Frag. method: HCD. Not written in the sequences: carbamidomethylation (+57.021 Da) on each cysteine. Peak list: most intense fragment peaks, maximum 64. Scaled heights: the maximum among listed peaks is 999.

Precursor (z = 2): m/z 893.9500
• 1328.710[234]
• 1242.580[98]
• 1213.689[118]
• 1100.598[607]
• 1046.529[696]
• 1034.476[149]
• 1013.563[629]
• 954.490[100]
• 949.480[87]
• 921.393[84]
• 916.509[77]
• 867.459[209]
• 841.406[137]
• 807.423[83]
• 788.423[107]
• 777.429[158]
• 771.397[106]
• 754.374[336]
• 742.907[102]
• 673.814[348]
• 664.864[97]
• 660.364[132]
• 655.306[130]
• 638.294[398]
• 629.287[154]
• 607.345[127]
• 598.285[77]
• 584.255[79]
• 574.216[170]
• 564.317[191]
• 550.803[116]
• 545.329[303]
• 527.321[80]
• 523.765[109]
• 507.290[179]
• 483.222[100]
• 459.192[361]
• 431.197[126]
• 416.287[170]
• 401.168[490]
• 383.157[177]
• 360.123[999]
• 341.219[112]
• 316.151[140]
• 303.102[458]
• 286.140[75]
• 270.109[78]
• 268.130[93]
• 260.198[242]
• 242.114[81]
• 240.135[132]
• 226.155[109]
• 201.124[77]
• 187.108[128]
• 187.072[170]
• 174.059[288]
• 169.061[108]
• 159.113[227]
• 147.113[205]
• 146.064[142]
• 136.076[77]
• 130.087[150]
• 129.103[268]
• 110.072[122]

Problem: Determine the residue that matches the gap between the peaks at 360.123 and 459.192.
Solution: The distance between the peaks is 99.069, which fits the residue mass of valine (V), 99.068.

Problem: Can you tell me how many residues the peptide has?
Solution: 16 residues long.

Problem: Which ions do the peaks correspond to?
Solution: 147.113 y1 +K, 260.198 y2 +L, 416.287 y4 +GV, 545.329 y5 +E, 660.364 y6 +D, 788.423 y7 +Q, 916.509 y8 +K, 1013.563 y9 +P, 507.290 y9++, 1100.598 y10 +S, 550.803 y10++, 1213.689 y11 +I, 607.345 y11++, 1328.710 y12 +D, 664.864 y12++, 742.907 y14++ +GV, 807.423 y15++ +E, 174.059 b1 +[Acetyl]-M, 303.102 b2 +E, 360.123 b3 +G, 459.192 b4 +V, 574.216 b5 +D, 1242.580 b11, 129.103 y1-H2O, 130.087 y1-NH3, 527.321 y5-H2O, 771.397 y7-NH3, 146.064 a1, 431.197 a4, 169.061 internal-EG-H2O, 187.072 internal-EG, 201.124 internal-IS, 226.155 internal-PK, 268.130 internal-EGV-H2O, 286.140 internal-EGV, 316.151 internal-DIS, 401.168 internal-EGVD, 598.285 internal-PKQDE, 655.306 internal-PKQDEG

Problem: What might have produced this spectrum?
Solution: [Acetyl]-MEGVDISPKQDEGVLK [near certain]

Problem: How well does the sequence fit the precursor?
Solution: Against the calculated m/z of 893.9482, the error is +2.0 ppm.

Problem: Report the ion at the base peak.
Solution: Assignment for m/z 360.123: b3, i.e. the first 3 residues (MEG), charge 1+.